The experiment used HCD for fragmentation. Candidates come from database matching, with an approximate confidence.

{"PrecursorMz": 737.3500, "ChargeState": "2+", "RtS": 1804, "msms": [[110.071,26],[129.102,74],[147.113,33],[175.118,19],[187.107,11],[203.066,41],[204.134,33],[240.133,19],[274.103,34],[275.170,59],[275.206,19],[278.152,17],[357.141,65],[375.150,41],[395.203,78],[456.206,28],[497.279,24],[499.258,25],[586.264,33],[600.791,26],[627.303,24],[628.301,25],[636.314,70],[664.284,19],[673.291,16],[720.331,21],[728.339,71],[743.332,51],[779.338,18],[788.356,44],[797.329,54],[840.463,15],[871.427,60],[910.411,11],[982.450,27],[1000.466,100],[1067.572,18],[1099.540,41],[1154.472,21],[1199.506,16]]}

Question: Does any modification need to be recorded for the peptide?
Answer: Negative.

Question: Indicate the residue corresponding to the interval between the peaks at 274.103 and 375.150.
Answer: It works out to 101.047, which fits threonine (T) (residue mass 101.048).

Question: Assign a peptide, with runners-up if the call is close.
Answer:
* SDATVEKDESHAGK 90%

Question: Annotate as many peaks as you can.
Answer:
| m/z | ion |
|---|---|
| 110.071 | immonium H |
| 129.102 | y1-H2O |
| 147.113 | y1 |
| 187.107 | y2-NH3 |
| 203.066 | b2 |
| 204.134 | y2 |
| 274.103 | b3 |
| 275.170 | y3 |
| 357.141 | b4-H2O |
| 375.150 | b4 |
| 395.203 | y4-NH3 |
| 456.206 | b5-H2O |
| 499.258 | y5 |
| 600.791 | y11²⁺ |
| 627.303 | y12-H2O²⁺ |
| 628.301 | y6 |
| 636.314 | y12²⁺ |
| 664.284 | b13²⁺ |
| 728.339 | parent-H2O²⁺ |
| 743.332 | y7 |
| 871.427 | y8 |
| 982.450 | y9-H2O |
| 1000.466 | y9 |
| 1099.540 | y10 |
| 1199.506 | b11 |